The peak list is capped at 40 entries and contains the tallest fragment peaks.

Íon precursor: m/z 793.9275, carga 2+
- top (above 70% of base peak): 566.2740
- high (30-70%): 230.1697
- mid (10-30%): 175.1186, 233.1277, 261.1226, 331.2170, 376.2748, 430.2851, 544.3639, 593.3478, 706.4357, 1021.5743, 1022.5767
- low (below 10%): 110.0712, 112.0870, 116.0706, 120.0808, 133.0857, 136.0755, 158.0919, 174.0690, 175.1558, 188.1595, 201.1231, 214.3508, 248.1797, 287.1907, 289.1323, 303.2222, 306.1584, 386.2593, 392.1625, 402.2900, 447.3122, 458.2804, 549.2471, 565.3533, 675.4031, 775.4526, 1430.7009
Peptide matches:
- (+229.16)-TVYLSLDPYMR (0.99)
Mods: a TMT 6/10/11-plex tag on the N-terminus; Molecular formula: C70[13C]4H116N15[15N]O20S; Precursor mass error: +1.7 ppm; Intensity explained: 75%; Cleavages seen: 7 of 10; Precursor neutral mass: 1585.840 Da
Annotated peaks:
- 112.0870: imm R-NH3
- 136.0755: imm Y
- 158.0919: y1-NH3+
- 175.1186: y1+
- 201.1231: LS internal
- 230.1697: whole tag
- 233.1277: PY-CO internal
- 261.1226: PY internal
- 289.1323: y2-NH3+
- 303.2222: a1+
- 306.1584: y2+
- 331.2170: b1+
- 392.1625: PYM internal
- 402.2900: a2+
- 430.2851: b2+
- 549.2471: y4-NH3+
- 565.3533: a3+
- 566.2740: y4+
- 593.3478: b3+
- 706.4357: b4+
- 775.4526: b5-H2O+
- 1021.5743: b7+

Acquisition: The protein sample was treated with trypsin for digestion.